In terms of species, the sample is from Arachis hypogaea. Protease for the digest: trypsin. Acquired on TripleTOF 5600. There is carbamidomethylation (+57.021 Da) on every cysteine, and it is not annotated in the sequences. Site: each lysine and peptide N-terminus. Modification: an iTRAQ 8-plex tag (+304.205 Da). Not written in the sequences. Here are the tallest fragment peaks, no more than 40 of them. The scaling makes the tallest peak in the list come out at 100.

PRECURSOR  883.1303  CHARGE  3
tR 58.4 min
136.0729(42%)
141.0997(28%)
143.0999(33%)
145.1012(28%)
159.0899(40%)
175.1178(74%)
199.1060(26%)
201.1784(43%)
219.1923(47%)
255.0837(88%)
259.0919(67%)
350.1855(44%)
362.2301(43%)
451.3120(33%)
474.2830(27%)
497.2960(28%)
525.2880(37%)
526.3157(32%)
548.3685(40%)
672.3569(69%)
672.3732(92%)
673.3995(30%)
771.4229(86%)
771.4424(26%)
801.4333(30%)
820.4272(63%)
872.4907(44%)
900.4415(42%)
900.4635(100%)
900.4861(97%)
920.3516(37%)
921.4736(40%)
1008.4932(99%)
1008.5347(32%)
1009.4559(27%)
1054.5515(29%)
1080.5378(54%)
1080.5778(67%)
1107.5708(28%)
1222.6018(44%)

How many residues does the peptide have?
The peptide is 20 residues long.

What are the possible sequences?
GYFVEPTIITDVSTSMQIWR (confidence 99%)

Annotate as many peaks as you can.
175.1178: y1 | 474.2830: y3 | 820.4272: y6 | 921.4736: y7 | 1008.4932: y8 | 1107.5708: y9 | 1222.6018: y10 | 362.2301: b1 | 525.2880: b2 | 672.3732: b3 | 771.4424: b4 | 900.4861: b5 | 1080.5778: b7-H2O | 497.2960: a2 | 872.4907: a5 | 136.0729: Y immonium | 159.0899: W immonium

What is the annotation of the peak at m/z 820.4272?
The ion observed at m/z 820.4272 is y6. It represents the last 6 residues (SMQIWR), charge 1+.

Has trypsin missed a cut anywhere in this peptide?
There are none.

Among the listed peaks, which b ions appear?
b1, b2, b3, b4 and b5.